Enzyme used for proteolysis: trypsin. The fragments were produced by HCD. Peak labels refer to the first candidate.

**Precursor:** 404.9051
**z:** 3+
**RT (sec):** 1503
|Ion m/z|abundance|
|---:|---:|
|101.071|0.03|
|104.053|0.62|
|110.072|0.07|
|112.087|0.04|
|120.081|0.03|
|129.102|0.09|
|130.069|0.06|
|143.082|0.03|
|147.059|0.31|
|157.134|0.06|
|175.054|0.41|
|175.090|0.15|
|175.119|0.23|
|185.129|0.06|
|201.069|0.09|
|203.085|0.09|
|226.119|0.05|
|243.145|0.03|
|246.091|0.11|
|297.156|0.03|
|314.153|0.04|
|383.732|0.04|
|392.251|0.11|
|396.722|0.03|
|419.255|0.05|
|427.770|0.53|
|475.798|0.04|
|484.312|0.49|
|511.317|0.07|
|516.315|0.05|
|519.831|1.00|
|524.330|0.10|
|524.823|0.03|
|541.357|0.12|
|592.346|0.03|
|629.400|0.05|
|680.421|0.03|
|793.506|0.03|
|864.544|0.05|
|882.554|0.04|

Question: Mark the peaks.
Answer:
- 175.119: y1+
- 541.357: y4+
- 392.251: y6++
- 427.770: y7++
- 484.312: y8++
- 519.831: y9++
- 175.054: b1+
- 246.091: b2+
- 524.330: y4-NH3+
- 419.255: y7-NH3++
- 475.798: y8-NH3++
- 511.317: y9-NH3++
- 147.059: a1+
- 157.134: internal AL-CO
- 185.129: internal AL
- 243.145: internal NK
- 104.053: immonium M
- 112.087: immonium R-NH3

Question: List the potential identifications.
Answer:
- [Carbamyl]-MALANKPLRR - confident, 99%

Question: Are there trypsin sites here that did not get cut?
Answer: 1; cleavage was missed after R9.

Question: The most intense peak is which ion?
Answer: m/z 519.831, ion y9++, the last 9 residues (ALANKPLRR), charge 2+.

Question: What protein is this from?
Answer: Lysine-specific demethylase 2B (KDM2B, Q8NHM5), residues 879 to 888.

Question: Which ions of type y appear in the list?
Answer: y1, y4, y6, y7, y8 and y9.